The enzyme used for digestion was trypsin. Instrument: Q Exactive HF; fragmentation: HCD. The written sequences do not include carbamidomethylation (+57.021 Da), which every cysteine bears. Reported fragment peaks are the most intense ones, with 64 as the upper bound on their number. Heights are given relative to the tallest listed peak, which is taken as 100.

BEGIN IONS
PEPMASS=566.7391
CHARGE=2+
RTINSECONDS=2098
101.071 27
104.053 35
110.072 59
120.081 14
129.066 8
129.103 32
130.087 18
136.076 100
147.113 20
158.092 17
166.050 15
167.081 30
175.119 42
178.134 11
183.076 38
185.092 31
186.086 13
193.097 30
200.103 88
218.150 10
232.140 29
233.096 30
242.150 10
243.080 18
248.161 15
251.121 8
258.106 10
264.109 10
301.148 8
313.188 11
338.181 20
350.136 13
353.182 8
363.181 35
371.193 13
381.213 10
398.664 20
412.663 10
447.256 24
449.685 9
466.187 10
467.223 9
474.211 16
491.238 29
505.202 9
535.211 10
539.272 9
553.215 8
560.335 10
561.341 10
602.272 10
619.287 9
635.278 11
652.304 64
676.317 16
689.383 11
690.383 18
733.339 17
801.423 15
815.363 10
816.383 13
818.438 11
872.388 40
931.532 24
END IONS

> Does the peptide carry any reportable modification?
No, none.

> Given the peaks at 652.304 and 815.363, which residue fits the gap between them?
The two peaks differ by 163.059; this matches tyrosine (Y), residue mass 163.063.

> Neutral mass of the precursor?
That works out to 1131.464 Da: (m/z − 1.00728) × 2.

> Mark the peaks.
175.119 → y1
338.181 → y2
467.223 → y3
652.304 → y5
815.363 → y6
872.388 → y7
158.092 → y1-NH3
635.278 → y5-NH3
243.080 → b2-H2O
233.096 → a2
101.071 → Q immonium
104.053 → M immonium
136.076 → Y immonium

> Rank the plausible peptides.
EMGYGQEYR - 99%

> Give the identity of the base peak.
At m/z 136.076 the ion is Y immonium, which denotes the immonium ion of tyrosine.